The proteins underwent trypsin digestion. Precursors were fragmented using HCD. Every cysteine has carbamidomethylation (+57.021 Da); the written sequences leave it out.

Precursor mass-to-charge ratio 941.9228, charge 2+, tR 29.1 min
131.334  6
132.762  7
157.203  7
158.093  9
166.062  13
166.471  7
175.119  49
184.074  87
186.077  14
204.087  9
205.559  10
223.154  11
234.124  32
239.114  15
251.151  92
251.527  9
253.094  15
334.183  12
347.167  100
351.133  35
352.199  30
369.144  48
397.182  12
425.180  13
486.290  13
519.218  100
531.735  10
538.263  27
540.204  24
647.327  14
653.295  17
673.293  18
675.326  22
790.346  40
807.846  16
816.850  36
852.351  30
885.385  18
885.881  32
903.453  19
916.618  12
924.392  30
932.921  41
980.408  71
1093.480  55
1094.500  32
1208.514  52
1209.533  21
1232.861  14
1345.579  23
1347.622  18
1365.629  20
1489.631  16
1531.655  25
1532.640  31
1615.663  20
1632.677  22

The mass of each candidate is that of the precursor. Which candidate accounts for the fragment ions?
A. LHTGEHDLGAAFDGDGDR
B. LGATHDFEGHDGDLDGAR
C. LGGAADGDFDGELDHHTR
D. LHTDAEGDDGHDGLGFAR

Option A.

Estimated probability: 0.99
Ion assignments: 175.12 -> y1 +R, 347.17 -> y3 +GD, 519.22 -> y5 +GD, 852.35 -> y8 +AFD, 980.41 -> y10 +GA, 1208.51 -> y12 +DL, 1345.58 -> y13 +H, 673.29 -> y13(2+), 1531.66 -> y15 +GE, 1632.68 -> y16 +T, 816.85 -> y16(2+), 885.39 -> y17(2+) +H, 251.15 -> b2 +LH, 352.20 -> b3 +T, 538.26 -> b5 +GE, 675.33 -> b6 +H, 790.35 -> b7 +D, 158.09 -> y1-NH3, 1615.66 -> y16-NH3, 807.85 -> y16-H2O(2+), 223.15 -> a2, 647.33 -> a6, 932.92 -> precursor-H2O(2+), 239.11 -> internal HT, 253.09 -> internal HD, 425.18 -> internal HTGE, 885.88 -> y17(2+) 13C